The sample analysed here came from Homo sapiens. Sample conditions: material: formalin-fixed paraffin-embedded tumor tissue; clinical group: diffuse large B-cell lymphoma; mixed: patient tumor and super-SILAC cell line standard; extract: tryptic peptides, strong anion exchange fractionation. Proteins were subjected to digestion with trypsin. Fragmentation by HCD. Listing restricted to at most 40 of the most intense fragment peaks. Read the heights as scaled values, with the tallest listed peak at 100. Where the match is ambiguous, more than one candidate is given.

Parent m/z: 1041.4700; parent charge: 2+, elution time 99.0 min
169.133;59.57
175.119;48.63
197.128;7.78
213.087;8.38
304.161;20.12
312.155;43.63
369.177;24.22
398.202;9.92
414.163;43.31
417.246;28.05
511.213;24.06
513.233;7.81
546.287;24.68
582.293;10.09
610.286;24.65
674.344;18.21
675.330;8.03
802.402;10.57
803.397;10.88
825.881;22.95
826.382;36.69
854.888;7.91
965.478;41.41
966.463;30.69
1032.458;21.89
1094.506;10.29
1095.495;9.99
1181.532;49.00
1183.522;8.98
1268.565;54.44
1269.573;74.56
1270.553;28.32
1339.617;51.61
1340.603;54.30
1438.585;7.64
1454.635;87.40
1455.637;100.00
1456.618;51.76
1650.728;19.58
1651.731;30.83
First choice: Q(+0.98)TSGGPVDASSEYQQELER
P(correct): 0.80
Alternative assignments: QTSGGPVDASSEYQQELER isolated at M+1 (confidence 0.20)
Protein match: ATP synthase peripheral stalk subunit F6, mitochondrial (ATP5PF, P18859); Position in protein: 55-73; Observed mass: 2080.925 Da
Labelled peaks (first sequence):
169.133;59.57 internal PV-CO
175.119;48.63 y1+
197.128;7.78 internal PV
213.087;8.38 b2-H2O+
304.161;20.12 y2+
312.155;43.63 internal PVD
369.177;24.22 internal GPVD
398.202;9.92 ?
414.163;43.31 b5-H2O+
417.246;28.05 y3+
511.213;24.06 b6-H2O+
513.233;7.81 ?
546.287;24.68 y4+
582.293;10.09 ?
610.286;24.65 b7-H2O+
674.344;18.21 y5+
675.330;8.03 ?
802.402;10.57 y6+
803.397;10.88 ?
825.881;22.95 y14++
826.382;36.69 y14++ isotope
854.888;7.91 ?
965.478;41.41 y7+
966.463;30.69 ?
1032.458;21.89 p-H2O++
1094.506;10.29 y8+
1095.495;9.99 ?
1181.532;49.00 y9+
1183.522;8.98 ?
1268.565;54.44 y10+
1269.573;74.56 y10+ isotope
1270.553;28.32 ?
1339.617;51.61 y11+
1340.603;54.30 ?
1438.585;7.64 ?
1454.635;87.40 y12+
1455.637;100.00 y12+ isotope
1456.618;51.76 ?
1650.728;19.58 ?
1651.731;30.83 ?